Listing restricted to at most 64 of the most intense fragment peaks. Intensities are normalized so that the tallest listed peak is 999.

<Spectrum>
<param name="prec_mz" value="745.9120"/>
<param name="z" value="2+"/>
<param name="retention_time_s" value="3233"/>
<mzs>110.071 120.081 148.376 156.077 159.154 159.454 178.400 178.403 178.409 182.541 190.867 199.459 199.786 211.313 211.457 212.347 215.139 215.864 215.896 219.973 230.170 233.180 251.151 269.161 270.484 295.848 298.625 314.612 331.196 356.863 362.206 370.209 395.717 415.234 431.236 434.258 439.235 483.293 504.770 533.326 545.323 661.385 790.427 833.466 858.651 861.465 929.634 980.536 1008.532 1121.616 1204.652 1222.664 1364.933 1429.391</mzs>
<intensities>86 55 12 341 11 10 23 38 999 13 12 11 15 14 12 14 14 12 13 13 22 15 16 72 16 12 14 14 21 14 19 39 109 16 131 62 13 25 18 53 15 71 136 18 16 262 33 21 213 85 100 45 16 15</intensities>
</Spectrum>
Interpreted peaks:
156.077 → y1
269.161 → y2
370.209 → y3
483.293 → y4
434.258 → b1
533.326 → b2
661.385 → b3
790.427 → b4
861.465 → b5
1008.532 → b6
1121.616 → b7
1222.664 → b8
251.151 → y2-H2O
1204.652 → b8-H2O
833.466 → a5
980.536 → a6
215.139 → int. LT
362.206 → int. FLT
110.071 → Imm-H
120.081 → Imm-F
Top candidate: (tmtpro)-EVQEAFLTLH
Confidence: confident
Mods: a TMTpro tag on the N-terminus; Calculated mass: 1489.8101 Da; Intensity explained: 50%; Bond coverage: 9 of 9; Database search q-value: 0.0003; Source protein: Alpha-ketoglutarate-dependent dioxygenase FTO (FTO, Q9C0B1); Residues: 64-73; Precursor neutral mass: 1489.809 Da

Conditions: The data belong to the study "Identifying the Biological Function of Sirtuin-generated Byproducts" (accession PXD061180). Biological source: Homo sapiens. Digestion of the proteins employed trypsin. Fragmentation: HCD; instrument: Orbitrap Fusion Lumos.